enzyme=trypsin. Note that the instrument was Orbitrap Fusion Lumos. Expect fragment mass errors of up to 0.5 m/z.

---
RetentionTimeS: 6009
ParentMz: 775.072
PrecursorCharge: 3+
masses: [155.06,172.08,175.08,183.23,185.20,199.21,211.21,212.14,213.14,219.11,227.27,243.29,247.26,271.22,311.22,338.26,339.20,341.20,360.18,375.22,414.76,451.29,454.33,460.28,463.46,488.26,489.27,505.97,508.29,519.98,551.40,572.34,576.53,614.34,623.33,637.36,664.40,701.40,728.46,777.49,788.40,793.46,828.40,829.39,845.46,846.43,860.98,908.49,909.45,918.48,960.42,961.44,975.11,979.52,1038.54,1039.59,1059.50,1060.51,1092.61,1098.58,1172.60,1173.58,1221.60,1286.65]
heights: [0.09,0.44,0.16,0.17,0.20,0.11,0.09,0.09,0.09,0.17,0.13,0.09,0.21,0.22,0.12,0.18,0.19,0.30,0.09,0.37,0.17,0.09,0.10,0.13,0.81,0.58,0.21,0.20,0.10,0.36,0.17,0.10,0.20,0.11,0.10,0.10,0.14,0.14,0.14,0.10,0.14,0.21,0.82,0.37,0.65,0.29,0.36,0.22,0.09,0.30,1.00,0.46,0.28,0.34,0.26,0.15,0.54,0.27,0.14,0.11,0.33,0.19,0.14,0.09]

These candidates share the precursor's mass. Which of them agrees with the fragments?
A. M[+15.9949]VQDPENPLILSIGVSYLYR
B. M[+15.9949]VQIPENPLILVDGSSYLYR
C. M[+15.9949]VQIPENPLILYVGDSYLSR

Option B, M[+15.9949]VQIPENPLILVDGSSYLYR.

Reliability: very high
Peak labels: 175.08: y1; 338.26: y2; 451.29: y3; 614.34: y4; 701.40: y5; 788.40: y6; 845.46: y7; 960.42: y8; 1059.50: y9; 1172.60: y10; 918.48: y16²⁺; 975.11: y17²⁺; 247.26: b2; 375.22: b3; 488.26: b4; 828.40: b7; 463.46: b8²⁺; 1038.54: b9; 519.98: b9²⁺; 576.53: b10²⁺; 860.98: y15-H2O²⁺; 908.49: b8-NH3; 219.11: a2; 460.28: a4; 489.27: b4 isotope; 829.39: b7 isotope; 846.43: y7 isotope; 909.45: b8-NH3 isotope; 961.44: y8 isotope; 1039.59: b9 isotope; 1060.51: y9 isotope; 1173.58: y10 isotope